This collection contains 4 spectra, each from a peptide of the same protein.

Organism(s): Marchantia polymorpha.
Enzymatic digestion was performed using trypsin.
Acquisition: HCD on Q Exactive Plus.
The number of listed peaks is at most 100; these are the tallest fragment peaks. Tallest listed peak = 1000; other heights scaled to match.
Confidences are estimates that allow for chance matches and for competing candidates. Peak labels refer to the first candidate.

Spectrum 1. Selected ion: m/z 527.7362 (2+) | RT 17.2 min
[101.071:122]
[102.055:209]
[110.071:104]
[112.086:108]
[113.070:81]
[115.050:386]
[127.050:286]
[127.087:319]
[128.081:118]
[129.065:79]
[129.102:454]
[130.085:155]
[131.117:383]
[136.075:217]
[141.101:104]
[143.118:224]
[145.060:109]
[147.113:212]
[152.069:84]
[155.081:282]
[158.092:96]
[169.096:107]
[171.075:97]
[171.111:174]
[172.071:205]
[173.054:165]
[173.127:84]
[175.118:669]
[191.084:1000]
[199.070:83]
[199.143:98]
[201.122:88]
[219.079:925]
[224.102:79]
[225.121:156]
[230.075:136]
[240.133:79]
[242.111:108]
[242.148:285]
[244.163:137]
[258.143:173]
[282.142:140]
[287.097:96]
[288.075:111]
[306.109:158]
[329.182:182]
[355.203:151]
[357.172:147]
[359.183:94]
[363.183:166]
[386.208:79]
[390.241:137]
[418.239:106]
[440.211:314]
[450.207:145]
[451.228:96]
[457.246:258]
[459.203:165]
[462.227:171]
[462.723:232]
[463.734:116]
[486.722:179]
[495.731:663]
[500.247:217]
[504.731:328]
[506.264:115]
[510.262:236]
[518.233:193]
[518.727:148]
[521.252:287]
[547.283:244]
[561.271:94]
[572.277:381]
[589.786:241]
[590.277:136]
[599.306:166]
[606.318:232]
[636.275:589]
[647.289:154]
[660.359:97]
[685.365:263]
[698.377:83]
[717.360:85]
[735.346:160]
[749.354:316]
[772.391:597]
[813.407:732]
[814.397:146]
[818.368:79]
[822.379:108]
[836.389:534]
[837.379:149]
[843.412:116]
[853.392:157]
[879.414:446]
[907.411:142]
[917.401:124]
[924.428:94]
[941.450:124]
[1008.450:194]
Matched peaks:
175.118: y(1) +R
450.207: y(3) +QM[Oxidation]
521.252: y(4) +A
636.275: y(5) +D
749.354: y(6) +I
836.389: y(7) +S
219.079: b(2) +M[Oxidation]A
306.109: b(3) +S
158.092: y(1)-NH3
457.246: y(4)-CH4SO
572.277: y(5)-CH4SO
685.365: y(6)-CH4SO
772.391: y(7)-CH4SO
818.368: y(7)-H2O
155.081: b(2)-CH4SO
242.111: b(3)-CH4SO
191.084: a(2)
518.727: precursor-H2O++
101.071: Q immonium
112.086: R-NH3 immonium
Top hit: M[Oxidation]ASIDAQM[Oxidation]R
How sure: very high, 99%

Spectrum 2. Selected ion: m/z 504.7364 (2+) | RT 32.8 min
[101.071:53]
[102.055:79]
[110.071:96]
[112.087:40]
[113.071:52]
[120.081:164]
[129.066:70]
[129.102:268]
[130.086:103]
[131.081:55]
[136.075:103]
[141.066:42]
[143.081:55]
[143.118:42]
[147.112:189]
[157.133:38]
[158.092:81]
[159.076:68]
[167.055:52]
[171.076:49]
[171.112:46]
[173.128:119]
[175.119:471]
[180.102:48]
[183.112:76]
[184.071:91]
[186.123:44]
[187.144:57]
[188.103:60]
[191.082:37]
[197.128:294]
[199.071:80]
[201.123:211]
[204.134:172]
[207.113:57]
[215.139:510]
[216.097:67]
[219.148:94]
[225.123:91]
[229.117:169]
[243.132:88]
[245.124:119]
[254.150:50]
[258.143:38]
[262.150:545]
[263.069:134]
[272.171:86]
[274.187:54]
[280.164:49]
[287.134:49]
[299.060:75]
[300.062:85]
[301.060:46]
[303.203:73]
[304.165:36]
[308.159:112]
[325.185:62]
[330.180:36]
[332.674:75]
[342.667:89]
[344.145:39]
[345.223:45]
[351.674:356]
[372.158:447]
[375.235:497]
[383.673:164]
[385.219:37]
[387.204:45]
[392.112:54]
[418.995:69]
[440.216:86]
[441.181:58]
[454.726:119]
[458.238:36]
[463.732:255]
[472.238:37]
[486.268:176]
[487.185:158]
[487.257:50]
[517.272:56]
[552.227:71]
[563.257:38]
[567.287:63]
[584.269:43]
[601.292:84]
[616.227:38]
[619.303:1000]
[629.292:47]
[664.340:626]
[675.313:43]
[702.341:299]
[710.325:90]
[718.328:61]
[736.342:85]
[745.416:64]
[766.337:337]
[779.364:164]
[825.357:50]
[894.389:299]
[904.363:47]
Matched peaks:
175.119: y(1) +R
262.150: y(2) +S
375.235: y(3) +I
619.303: y(5) +DE
766.337: y(6) +M[Oxidation]
383.673: y(6)++
440.216: y(7)++ +L
243.132: b(2) +EL
158.092: y(1)-NH3
245.124: y(2)-NH3
486.268: y(4)-H2O
601.292: y(5)-H2O
702.341: y(6)-CH4SO
351.674: y(6)-CH4SO++
225.123: b(2)-H2O
372.158: b(3)-H2O
487.185: b(4)-H2O
616.227: b(5)-H2O
102.055: a(1)
215.139: a(2)
392.112: internal-M[Oxidation]DE
112.087: R-NH3 immonium
Top hit: ELM[Oxidation]DEISR
How sure: very high, 99%

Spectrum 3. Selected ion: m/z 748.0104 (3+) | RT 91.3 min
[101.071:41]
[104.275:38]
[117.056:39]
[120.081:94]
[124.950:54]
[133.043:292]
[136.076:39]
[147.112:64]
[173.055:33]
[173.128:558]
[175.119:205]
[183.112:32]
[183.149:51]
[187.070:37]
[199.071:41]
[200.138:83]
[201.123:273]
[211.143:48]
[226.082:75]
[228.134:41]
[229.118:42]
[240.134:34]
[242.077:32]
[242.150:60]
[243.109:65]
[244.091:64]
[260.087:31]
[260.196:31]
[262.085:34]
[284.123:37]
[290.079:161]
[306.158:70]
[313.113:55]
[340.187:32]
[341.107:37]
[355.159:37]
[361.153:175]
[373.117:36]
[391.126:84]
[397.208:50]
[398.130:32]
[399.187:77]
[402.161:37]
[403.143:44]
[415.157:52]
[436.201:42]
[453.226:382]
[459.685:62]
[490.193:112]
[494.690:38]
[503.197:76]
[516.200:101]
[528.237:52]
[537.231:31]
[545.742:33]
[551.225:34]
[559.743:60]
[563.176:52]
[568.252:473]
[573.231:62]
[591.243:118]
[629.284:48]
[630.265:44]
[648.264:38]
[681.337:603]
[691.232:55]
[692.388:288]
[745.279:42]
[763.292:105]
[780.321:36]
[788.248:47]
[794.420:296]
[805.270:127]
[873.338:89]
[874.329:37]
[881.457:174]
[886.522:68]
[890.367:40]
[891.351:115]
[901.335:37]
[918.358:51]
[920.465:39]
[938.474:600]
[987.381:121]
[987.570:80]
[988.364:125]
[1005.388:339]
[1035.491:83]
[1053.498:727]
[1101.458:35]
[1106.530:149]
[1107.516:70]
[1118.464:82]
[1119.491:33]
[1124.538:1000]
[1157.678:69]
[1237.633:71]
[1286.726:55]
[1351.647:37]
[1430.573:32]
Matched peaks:
175.119: y(1) +R
306.158: y(2) +M
453.226: y(3) +F
568.252: y(4) +D
681.337: y(5) +L
794.420: y(6) +L
881.457: y(7) +S
938.474: y(8) +G
1053.498: y(9) +D
1124.538: y(10) +A
1237.633: y(11) +I
201.123: b(2) +SL
361.153: b(3) +C[Carbamidomethyl]
490.193: b(4) +E
591.243: b(5) +T
648.264: b(6) +G
763.292: b(7) +D
891.351: b(8) +Q
1005.388: b(9) +N
1118.464: b(10) +I
436.201: y(3)-NH3
551.225: y(4)-NH3
920.465: y(8)-H2O
1035.491: y(9)-H2O
1106.530: y(10)-H2O
1107.516: y(10)-NH3
183.112: b(2)-H2O
573.231: b(5)-H2O
745.279: b(7)-H2O
873.338: b(8)-H2O
874.329: b(8)-NH3
987.381: b(9)-H2O
988.364: b(9)-NH3
1101.458: b(10)-NH3
1430.573: b(14)-H2O
173.128: a(2)
173.055: internal-GD
187.070: internal-AD
200.138: internal-NI-CO
228.134: internal-NI
229.118: internal-LD
242.077: internal-DGS-H2O
243.109: internal-QN
244.091: internal-DQ
260.087: internal-DGS
262.085: internal-C[Carbamidomethyl]E-CO
290.079: internal-C[Carbamidomethyl]E
373.117: internal-C[Carbamidomethyl]ET-H2O
391.126: internal-C[Carbamidomethyl]ET
402.161: internal-TGDQ
403.143: internal-ETGD
415.157: internal-GDQN
101.071: Q immonium
120.081: F immonium
133.043: C(cam) immonium
Top hit: SLC[Carbamidomethyl]ETGDQNIADGSLLDFMR
How sure: very high, 99%
Likely co-fragmented peptide: LPEGLTGLDLDIIK [z=2] - y(1) 147.112, b(2) 211.143, y(2) 260.196, b(3) 340.187, b(4) 397.208, y(8) 886.522, y(9) 987.570, y(11) 1157.678

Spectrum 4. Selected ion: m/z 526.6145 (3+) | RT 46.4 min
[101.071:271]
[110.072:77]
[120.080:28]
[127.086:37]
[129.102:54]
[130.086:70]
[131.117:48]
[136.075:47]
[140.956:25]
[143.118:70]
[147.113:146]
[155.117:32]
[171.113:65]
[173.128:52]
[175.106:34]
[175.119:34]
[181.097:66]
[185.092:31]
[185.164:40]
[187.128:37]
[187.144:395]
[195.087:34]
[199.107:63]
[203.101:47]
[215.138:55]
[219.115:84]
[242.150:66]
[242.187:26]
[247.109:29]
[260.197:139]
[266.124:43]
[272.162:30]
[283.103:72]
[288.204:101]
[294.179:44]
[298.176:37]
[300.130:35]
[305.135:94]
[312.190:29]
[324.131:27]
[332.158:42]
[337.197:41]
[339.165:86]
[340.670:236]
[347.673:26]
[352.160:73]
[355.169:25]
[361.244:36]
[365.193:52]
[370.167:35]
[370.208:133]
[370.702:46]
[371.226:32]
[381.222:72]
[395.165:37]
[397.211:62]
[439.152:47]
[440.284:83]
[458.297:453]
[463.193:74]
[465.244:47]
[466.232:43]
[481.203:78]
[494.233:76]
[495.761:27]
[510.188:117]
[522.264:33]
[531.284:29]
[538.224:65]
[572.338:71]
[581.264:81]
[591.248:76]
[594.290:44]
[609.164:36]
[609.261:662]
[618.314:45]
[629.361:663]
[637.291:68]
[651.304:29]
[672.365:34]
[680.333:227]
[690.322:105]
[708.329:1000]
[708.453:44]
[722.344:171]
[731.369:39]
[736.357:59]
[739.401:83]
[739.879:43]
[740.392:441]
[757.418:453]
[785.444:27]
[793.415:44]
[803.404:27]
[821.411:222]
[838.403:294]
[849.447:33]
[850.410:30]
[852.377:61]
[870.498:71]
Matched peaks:
147.113: y(1) +K
260.197: y(2) +L
361.244: y(3) +T
458.297: y(4) +P
572.338: y(5) +N
629.361: y(6) +G
757.418: y(7) +Q
870.498: y(8) +L
739.879: y(14)++
171.113: b(2) +VA
365.193: b(4) +GH
494.233: b(5) +E
609.261: b(6) +D
305.135: b(6)++
708.329: b(7) +V
821.411: b(8) +L
129.102: y(1)-H2O
130.086: y(1)-NH3
242.187: y(2)-H2O
440.284: y(4)-H2O
739.401: y(7)-H2O
740.392: y(7)-NH3
370.208: y(7)-H2O++
370.702: y(7)-NH3++
731.369: y(14)-NH3++
591.248: b(6)-H2O
690.322: b(7)-H2O
803.404: b(8)-H2O
466.232: b(9)-H2O++
651.304: b(13)-NH3++
143.118: a(2)
337.197: a(4)
581.264: a(6)
680.333: a(7)
793.415: a(8)
181.097: internal-PT-H2O
187.144: internal-TL-CO
195.087: internal-GH
199.107: internal-PT
215.138: internal-TL
242.150: internal-LQ
266.124: internal-AGH
294.179: internal-PTL-H2O
300.130: internal-QGN
312.190: internal-PTL
324.131: internal-GHE
395.165: internal-AGHE
481.203: internal-HEDV
101.071: Q immonium
110.072: H immonium
Top hit: VAGHEDVLQGNPTLK
How sure: very high, 99%

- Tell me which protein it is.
  phosphoenolpyruvate carboxylase (AXG93_2442s1010, A0A176VE82).

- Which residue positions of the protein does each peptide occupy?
  MASIDAQMR (276-284), SLCETGDQNIADGSLLDFMR (686-705), ELMDEISR (979-986), VAGHEDVLQGNPTLK (1138-1152).

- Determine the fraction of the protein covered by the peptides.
  52 of 1279 amino acid residues (4%).